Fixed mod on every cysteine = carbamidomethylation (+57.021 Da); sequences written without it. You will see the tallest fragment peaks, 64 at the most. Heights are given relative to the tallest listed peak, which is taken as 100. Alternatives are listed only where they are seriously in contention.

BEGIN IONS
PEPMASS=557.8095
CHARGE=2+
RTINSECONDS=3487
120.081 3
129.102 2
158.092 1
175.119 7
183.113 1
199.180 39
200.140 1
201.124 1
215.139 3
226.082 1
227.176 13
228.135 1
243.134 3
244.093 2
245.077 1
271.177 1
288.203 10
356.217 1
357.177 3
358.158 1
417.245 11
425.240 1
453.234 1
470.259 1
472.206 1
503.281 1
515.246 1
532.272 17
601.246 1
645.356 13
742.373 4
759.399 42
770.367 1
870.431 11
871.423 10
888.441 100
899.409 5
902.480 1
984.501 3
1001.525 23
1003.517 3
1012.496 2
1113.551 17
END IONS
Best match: LLENLDEIR 0.99
Modifications: none; Chemical formula: C48H83N13O17; Theoretical neutral mass: 1113.6030 Da; Mass error: +1.3 ppm; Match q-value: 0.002
Ions assigned: 175.119 -> y1; 288.203 -> y2; 417.245 -> y3; 532.272 -> y4; 645.356 -> y5; 759.399 -> y6; 888.441 -> y7; 1001.525 -> y8; 227.176 -> b2; 356.217 -> b3; 470.259 -> b4; 158.092 -> y1-NH3; 271.177 -> y2-NH3; 515.246 -> y4-NH3; 742.373 -> y6-NH3; 870.431 -> y7-H2O; 871.423 -> y7-NH3; 984.501 -> y8-NH3; 453.234 -> b4-NH3; 199.180 -> a2; 200.140 -> internal NL-CO; 215.139 -> internal LE-CO; 226.082 -> internal EN-H2O; 228.135 -> internal NL; 243.134 -> internal LE; 244.093 -> internal EN; 245.077 -> internal DE; 357.177 -> internal LEN; 358.158 -> internal LDE; 472.206 -> internal ENLD

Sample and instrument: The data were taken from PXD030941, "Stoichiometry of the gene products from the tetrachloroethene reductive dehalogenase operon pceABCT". The protein sample was treated with trypsin for digestion. The mass spectrometer used for acquisition was Orbitrap Exploris 480.